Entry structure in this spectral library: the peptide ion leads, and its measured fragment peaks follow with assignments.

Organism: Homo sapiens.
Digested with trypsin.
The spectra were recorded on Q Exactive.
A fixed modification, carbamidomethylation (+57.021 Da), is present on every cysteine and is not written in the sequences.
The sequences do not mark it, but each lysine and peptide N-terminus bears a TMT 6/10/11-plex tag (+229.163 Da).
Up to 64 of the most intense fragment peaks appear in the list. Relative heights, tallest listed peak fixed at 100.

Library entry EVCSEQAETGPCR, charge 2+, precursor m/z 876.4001
111.707,6%; 112.050,8%
115.086,10%; 116.457,6%
117.943,6%; 155.081,8% GP internal
156.113,6%; 158.092,11% y1-NH3+
160.736,6%; 175.118,37% y1+
176.159,15%; 188.159,9%
230.096,9% PC-CO internal; 230.170,100% whole tag
248.180,11%; 254.760,7%
258.090,16% PC internal; 276.571,7%
315.111,6% GPC internal; 318.123,8% y2-NH3+
331.217,29% a1+; 347.401,7%
359.212,62% b1+; 376.275,20%
380.240,7%; 401.213,7%
401.635,7%; 415.176,25% y3-NH3+
430.287,12% a2+; 432.204,8% y3+
443.074,9%; 458.281,31% b2+
472.196,15% y4-NH3+; 489.224,16% y4+
508.319,9%; 573.247,10% y5-NH3+
581.891,7%; 590.271,19% y5+
590.313,11% a3+; 617.307,13%
618.311,22% b3+; 649.387,10%
650.392,16%; 705.342,18% b4+
834.384,34% b5+; 851.413,11%
918.407,11% y8+; 934.450,8% a6+
962.445,20% b6+; 1033.483,9% b7+
1036.737,8%; 1134.483,13% y10+
1162.521,12% b8+; 1294.516,24% y11+
1393.583,15% y12+; 1593.656,34%
1596.660,11%; 1707.602,8%
P(correct): 0.99

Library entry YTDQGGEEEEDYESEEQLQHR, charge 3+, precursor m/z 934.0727
110.071,23% immonium H; 119.049,5%
136.075,85% immonium Y; 158.092,9% y1-NH3+
175.119,51% y1+; 187.071,20% GE internal
195.076,6%; 199.071,8% TD-H2O internal
213.087,12%; 217.081,10% TD internal
221.103,6%; 227.066,5% ED-H2O internal
230.170,34% whole tag; 231.097,6% EE-CO internal
240.097,5% EQ-H2O internal; 241.081,50% EE-H2O internal
244.092,9% DQ internal; 245.076,6% ED internal
249.098,11%; 251.102,20%
252.145,9%; 258.108,7% EQ internal
259.092,24% EE internal; 293.112,9% YE internal
295.151,14% y2-NH3+; 310.103,5%
312.177,26% y2+; 352.113,9%
356.108,10%; 363.177,5%
365.238,11% a1+; 370.124,7%
393.232,27% b1+; 397.697,10%
406.181,7%; 423.210,6% y3-NH3+
440.235,19% y3+; 494.280,15% b2+
553.319,18% y4+; 609.306,100% b3+
626.334,11%; 664.349,7% y5-NH3+
681.377,24% y5+; 709.370,12% a4+
737.364,40% b4+; 794.386,35% b5+
810.420,25% y6+; 823.414,6% a6+
834.381,8% b6-NH3+; 851.408,46% b6+
939.463,14% y7+; 952.454,23% a7+
963.426,6% b7-NH3+; 980.449,50% b7+
1009.467,7% y8-NH3+; 1026.492,43% y8+
1081.496,7% a8+; 1109.492,30% b8+
1137.522,9% y9-H2O+; 1155.538,16% y9+
1238.537,9% b9+; 1318.601,12% y10+
1433.626,7% y11+; 1482.605,14% b11+
P(correct): 0.99

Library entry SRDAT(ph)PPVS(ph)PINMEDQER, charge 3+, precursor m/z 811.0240
110.071,5%; 111.044,6%
112.050,36%; 112.086,4% immonium R-NH3
136.061,69%; 152.056,100%
153.040,12%; 167.081,8%
167.117,5%; 169.133,7%
175.118,29% y1+; 183.148,5%
195.076,5%; 195.112,5%
227.101,4%; 230.169,18% whole tag
237.154,5% b2++; 241.081,8%
244.091,5%; 258.676,14%
266.149,5%; 280.165,6%
294.668,35% b3++; 312.048,23%
316.189,7%; 330.058,12%
357.706,6%; 362.700,6%
363.201,11%; 366.713,5%
371.704,85% b5-H3PO4++; 376.275,12%
397.720,6%; 406.234,6%
411.718,5%; 420.231,14% b6-H3PO4++
432.218,25% y3+; 468.758,8% b7-H3PO4++
473.327,7%; 489.358,5%
504.295,6%; 504.796,7%
547.246,7% y4+; 552.802,10%
571.304,5% b3-NH3+; 587.330,5%
588.329,6% b3+; 609.280,6%
618.402,6%; 724.392,6%
725.379,10%; 742.401,51% b5-H3PO4+
746.034,6%; 747.353,4% y13-H3PO4++
752.038,5%; 793.394,8%
807.328,5% y6+; 904.343,8% y7-NH3+
921.369,13% y7+; 1035.458,6%
1131.510,13% y9+; 1200.528,6% y10-H3PO4+
1396.648,5% y12-H3PO4+; 1493.695,7% y13-H3PO4+
P(correct): 0.99

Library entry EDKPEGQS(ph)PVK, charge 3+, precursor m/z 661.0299
115.086,9%; 139.086,8%
147.112,11%; 167.081,8%
173.149,15%; 176.159,6%
186.152,10%; 226.118,14%
230.169,100% whole tag; 250.118,14%
278.113,6%; 331.217,7% a1+
355.160,6%; 358.265,5% y1-H2O+
359.211,10% b1+; 376.274,59% y1+
394.256,9%; 402.254,11%
416.251,12% b3++; 455.319,5%
473.290,16%; 474.238,51% b2+
475.343,7% y2+; 487.288,31%
489.359,7%; 491.266,6%
515.302,11%; 529.299,15% b5++
535.814,9%; 557.810,7% b6++
566.326,5%; 572.395,49% y3+
585.847,8%; 586.409,11%
599.843,17%; 607.841,11%
612.357,5%; 621.838,11% b7++
622.359,5%; 628.364,47% precursor-H3PO4+++
634.367,39%; 641.417,9% y4-H3PO4+
647.346,5%; 656.349,27% b8-H3PO4++
659.427,7%; 664.365,15%
665.357,10%; 677.381,5%
704.874,6% b9-H3PO4++; 705.432,9% y9-H3PO4++
714.434,9%; 744.407,15%
763.409,5%; 826.502,5% y6-H3PO4+
855.978,5%; 862.980,6%
863.480,11%; 864.983,20%
872.483,7%; 873.490,9%
873.989,14%; 973.565,9%
1052.590,10% y8-H3PO4+; 1070.609,7%
P(correct): 0.90

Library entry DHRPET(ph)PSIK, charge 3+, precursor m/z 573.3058
110.071,16% immonium H; 112.050,10%
112.087,13% immonium R-NH3; 115.086,11%
136.062,9%; 152.056,8%
155.126,8%; 173.149,18%
176.159,10%; 181.097,16%
186.153,12%; 195.113,9%
209.092,11%; 227.102,10%
230.170,100% whole tag; 248.180,11%
273.212,25%; 277.140,17%
294.167,18%; 298.670,9%
310.139,11%; 311.168,12% b3-NH3++
319.681,12% b3++; 326.684,27%
345.196,80% b1+; 359.213,11%
376.275,78% y1+; 418.731,22% y5-H2O++
432.729,16% b5++; 434.246,45%
447.311,18%; 448.244,21%
474.248,64% b6-H3PO4++; 481.272,12%
482.253,9% b2+; 489.359,19% y2+
520.265,8% HRPE internal; 530.314,18%
531.975,12%; 538.290,41%
540.315,27%; 540.648,64% precursor-H3PO4+++
544.364,51%; 546.317,16%
546.650,46%; 555.308,50%
576.391,18% y3+; 596.334,9%
603.299,27%; 621.329,25% b3-NH3+
638.370,35% y9-H3PO4++; 647.377,19%
655.394,30%; 673.443,61% y4+
695.888,8%; 724.459,8%
731.406,19%; 731.904,21%
732.908,37%; 741.914,11%
742.411,12%; 878.455,15%
982.570,9% y7-H3PO4+; 1310.699,11%
P(correct): 0.99